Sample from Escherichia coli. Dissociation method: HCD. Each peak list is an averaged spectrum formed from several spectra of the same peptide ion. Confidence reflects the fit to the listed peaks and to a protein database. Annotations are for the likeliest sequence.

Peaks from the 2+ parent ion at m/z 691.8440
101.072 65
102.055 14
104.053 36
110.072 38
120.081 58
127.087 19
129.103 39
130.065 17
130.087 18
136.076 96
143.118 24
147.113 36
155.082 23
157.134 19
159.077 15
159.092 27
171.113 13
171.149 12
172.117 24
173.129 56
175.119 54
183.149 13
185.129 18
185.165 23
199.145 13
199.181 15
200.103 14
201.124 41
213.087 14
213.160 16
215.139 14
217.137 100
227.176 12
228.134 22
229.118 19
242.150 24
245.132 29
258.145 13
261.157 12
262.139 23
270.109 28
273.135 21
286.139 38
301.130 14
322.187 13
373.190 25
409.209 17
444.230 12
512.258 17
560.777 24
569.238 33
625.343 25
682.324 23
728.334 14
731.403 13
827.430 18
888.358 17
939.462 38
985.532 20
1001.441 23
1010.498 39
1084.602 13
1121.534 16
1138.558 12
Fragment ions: 147.11 (y1 +K); 262.14 (y2 +D); 409.21 (y3 +F); 569.24 (y4 +C[Carbamidomethyl]); 682.32 (y5 +L); 939.46 (y8 +GSL); 1010.50 (y9 +A); 1138.56 (y10 +Q); 245.13 (b2 +ML); 373.19 (b3 +Q); 444.23 (b4 +A); 129.10 (y1-H2O); 130.09 (y1-NH3); 560.78 (y10-H2O(2+)); 217.14 (a2); 258.15 (internal-GSL); 101.07 (Q immonium); 104.05 (M immonium); 120.08 (F immonium)
Suggested sequence: MLQAGSLLC[Carbamidomethyl]FDK (almost certain, 99%)
Mods: carbamidomethylation on C9
Share of listed intensity explained: 39%
Cleavages seen: 8 of 11
From protein: Ketol-acid reductoisomerase (NADP(+)) (ilvC, P05793)
Residues: 228-239
Order not fixed by the main ion series: M1-L2, G5-L7